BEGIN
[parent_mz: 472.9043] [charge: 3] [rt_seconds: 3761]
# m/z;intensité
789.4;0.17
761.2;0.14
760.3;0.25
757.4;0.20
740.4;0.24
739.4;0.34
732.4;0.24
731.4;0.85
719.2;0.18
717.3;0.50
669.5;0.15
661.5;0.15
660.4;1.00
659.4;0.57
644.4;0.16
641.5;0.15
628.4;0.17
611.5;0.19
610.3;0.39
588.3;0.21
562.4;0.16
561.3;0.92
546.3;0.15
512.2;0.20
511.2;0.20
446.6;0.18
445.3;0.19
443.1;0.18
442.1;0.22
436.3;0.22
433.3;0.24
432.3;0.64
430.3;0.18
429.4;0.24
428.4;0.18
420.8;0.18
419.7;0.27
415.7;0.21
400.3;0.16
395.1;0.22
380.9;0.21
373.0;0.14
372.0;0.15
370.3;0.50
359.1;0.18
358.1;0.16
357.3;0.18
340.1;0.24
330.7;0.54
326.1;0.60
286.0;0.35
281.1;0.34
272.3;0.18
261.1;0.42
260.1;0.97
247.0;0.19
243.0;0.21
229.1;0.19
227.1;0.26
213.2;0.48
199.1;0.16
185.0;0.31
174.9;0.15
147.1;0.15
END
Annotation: 432.3 is y3 +QER | 561.3 is y4 +E | 281.1 is y4^2 | 660.4 is y5 +V | 330.7 is y5^2 | 789.4 is y6 +E | 644.4 is y10^2 | 628.4 is b5 | 757.4 is b6 +E | 340.1 is b3-H2O | 511.2 is b4-H2O | 433.3 is y3 M+1 | 562.4 is y4 M+1 | 661.5 is y5 M+1
ID: EEVK(carb)VEVEQER
Estimated probability: 0.90
Mods: carbamylation on K4
Molecular formula: C58H97N17O24
Calculated mass: 1415.6892 Da
Error: +1.3 ppm
Backbone bonds with an ion: 5 of 10
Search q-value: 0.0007
Precursor neutral mass: 1415.691 Da

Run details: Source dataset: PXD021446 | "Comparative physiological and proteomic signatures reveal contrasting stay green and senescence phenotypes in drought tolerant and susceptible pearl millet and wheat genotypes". The study's record names Triticum aestivum and [Pennisetum] glaucum subsp. monodii. Conditions of this sample: extract: total protein, SDS-PAGE pre-fractionated, in-gel tryptic digest. Enzymatic digestion was performed using trypsin. Instrument: LTQ Orbitrap Elite; fragmentation: CID. Low-resolution MS/MS; allow 0.5 m/z on fragment masses.